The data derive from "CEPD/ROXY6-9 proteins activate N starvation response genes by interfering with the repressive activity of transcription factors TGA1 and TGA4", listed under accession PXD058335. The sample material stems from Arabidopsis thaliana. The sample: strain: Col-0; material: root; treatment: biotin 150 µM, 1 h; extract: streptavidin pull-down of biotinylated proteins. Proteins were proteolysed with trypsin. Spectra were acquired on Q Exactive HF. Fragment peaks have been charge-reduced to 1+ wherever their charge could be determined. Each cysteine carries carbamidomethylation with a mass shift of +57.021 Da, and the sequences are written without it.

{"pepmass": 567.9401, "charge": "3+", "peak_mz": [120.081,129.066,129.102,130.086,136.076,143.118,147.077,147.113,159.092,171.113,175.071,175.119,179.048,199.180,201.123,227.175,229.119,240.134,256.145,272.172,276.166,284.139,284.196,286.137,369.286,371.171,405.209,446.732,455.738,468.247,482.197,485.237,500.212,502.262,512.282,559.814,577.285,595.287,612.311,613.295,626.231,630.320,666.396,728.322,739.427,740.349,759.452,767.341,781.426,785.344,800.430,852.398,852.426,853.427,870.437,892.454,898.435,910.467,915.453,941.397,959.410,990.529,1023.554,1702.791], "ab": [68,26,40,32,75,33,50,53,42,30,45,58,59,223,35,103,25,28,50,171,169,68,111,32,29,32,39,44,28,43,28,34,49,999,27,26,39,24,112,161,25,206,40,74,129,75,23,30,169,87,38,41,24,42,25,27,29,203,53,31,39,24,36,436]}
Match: SSPWSELDGLQPETR
How sure: confident, 99%
Theoretical neutral mass: 1700.8006 Da
Precursor error: -1.2 ppm
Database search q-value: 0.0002
Labelled peaks:
- internal-GL-CO, 143.118
- a(2), 147.077
- immonium W, 159.092
- internal-GL, 171.113
- b(2), 175.071
- y(1), 175.119
- internal-LD-CO, 201.123
- internal-LD, 229.119
- internal-PW-CO, 256.145
- y(2), 276.166
- internal-PW, 284.139
- internal-LDG, 286.137
- internal-SPW, 371.171
- y(3), 405.209
- internal-LQPE, 468.247
- y(4)-NH3, 485.237
- internal-PWSE, 500.212
- y(4), 502.262
- y(5)-H2O, 612.311
- y(5)-NH3, 613.295
- y(5), 630.320
- internal-PWSELD, 728.322
- y(7), 800.430
- y(8)-NH3, 898.435
- y(8), 915.453
- b(9)-H2O, 941.397
- b(9), 959.410